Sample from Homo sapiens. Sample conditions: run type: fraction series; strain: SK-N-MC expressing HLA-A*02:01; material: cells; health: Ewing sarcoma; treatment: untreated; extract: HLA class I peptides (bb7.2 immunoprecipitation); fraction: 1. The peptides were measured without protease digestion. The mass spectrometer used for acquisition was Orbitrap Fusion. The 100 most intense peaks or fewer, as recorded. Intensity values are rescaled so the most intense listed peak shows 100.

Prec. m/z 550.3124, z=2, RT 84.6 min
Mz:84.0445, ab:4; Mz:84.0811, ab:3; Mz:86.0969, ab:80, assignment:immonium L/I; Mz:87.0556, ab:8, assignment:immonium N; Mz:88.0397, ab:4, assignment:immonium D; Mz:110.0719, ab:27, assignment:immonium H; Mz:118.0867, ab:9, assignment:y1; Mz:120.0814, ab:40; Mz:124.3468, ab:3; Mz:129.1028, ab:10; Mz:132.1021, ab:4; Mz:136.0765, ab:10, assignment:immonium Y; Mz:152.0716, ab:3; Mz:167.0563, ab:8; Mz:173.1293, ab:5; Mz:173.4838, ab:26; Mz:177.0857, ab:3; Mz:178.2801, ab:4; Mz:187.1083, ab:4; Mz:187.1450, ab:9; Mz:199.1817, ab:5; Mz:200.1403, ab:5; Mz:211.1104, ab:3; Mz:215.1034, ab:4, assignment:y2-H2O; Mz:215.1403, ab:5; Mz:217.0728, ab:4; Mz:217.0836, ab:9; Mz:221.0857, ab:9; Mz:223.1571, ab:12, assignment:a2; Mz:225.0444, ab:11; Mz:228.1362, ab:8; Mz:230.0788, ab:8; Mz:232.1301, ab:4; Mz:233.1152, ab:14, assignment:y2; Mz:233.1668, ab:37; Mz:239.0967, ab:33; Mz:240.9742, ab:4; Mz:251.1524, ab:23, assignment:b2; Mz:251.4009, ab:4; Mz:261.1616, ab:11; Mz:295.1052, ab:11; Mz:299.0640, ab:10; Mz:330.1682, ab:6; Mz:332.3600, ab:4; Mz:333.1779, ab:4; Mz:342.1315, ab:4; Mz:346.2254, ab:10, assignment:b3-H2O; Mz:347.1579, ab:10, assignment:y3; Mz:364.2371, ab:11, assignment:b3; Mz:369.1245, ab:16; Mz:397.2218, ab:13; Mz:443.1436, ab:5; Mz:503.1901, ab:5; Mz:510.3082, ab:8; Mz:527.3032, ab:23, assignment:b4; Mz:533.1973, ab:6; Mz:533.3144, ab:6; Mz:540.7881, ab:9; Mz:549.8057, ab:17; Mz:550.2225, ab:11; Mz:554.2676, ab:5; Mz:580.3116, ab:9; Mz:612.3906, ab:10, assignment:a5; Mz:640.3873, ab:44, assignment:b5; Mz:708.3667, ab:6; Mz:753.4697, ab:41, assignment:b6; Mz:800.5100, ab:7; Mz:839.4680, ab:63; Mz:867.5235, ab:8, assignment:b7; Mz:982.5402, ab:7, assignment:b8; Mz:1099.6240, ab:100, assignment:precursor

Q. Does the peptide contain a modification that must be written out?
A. Negative.

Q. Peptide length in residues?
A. The peptide is 9 residues long.

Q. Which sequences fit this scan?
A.
* HLIYLINDV	99%

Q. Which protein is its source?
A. Calcium homeostasis endoplasmic reticulum protein (CHERP, Q8IWX8), residues 213 to 221.

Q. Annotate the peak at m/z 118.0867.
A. m/z 118.0867 is identified as y1, representing the last residue (V), charge 1+.

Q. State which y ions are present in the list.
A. y1, y2 and y3.